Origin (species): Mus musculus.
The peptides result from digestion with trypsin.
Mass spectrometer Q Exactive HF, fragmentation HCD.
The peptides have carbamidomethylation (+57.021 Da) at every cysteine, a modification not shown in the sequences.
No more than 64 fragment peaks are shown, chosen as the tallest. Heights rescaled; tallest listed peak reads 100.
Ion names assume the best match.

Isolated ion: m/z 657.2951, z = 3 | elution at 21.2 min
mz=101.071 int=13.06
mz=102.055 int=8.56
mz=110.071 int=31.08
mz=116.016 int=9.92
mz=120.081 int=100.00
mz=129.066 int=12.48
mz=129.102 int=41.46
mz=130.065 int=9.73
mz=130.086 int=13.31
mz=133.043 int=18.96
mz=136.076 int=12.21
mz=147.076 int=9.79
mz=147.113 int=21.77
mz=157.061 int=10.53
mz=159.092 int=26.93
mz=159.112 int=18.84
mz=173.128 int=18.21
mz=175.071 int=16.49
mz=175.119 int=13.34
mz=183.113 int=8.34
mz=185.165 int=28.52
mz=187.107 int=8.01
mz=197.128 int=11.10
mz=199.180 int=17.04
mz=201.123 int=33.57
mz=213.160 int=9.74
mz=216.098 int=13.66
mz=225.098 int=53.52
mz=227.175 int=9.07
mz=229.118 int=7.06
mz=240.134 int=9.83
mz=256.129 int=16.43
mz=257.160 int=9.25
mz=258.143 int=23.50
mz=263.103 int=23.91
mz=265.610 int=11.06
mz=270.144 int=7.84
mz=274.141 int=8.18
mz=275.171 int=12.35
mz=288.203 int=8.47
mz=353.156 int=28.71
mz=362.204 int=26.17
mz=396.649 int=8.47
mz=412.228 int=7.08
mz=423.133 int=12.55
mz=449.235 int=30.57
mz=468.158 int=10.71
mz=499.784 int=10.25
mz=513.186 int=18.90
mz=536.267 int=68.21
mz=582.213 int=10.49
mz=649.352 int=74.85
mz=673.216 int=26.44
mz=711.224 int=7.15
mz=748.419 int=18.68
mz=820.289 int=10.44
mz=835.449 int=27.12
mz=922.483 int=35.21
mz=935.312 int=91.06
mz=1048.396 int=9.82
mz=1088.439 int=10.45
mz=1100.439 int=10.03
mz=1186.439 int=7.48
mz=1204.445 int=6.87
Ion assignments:
147.113: y1
275.171: y2
362.204: y3
449.235: y4
536.267: y5
649.352: y6
748.419: y7
835.449: y8
922.483: y9
225.098: b2
353.156: b3
513.186: b4
673.216: b5
820.289: b6
935.312: b7
468.158: b7 2+
1048.396: b8
129.102: y1-H2O
130.086: y1-NH3
257.160: y2-H2O
258.143: y2-NH3
1204.445: b10-H2O
147.076: internal SS-CO
157.061: internal SS-H2O
159.112: internal SV-CO
173.128: internal IS-CO
175.071: internal SS
183.113: internal IS-H2O
185.165: internal VL-CO
187.107: internal SV
201.123: internal IS
213.160: internal VL
216.098: internal SQ
229.118: internal DI
256.129: internal SSV-H2O
263.103: internal FD
274.141: internal SSV
423.133: internal CFD
101.071: immonium Q
110.071: immonium H
120.081: immonium F
133.043: immonium C(cam)
Peptide: SHQCCFDISSVLSSSQK (near certain)
PTMs: only the fixed ones; Calculated monoisotopic mass: 1968.8670 Da; Precursor error: -1.8 ppm; Explained intensity: 82%; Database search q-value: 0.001; From protein: NACHT, LRR and PYD domains-containing protein 3 (Nlrp3, Q8R4B8); Position in protein: 780-796; Termini: one end was not made by the enzyme; Order not shown by the fragments: S1-H2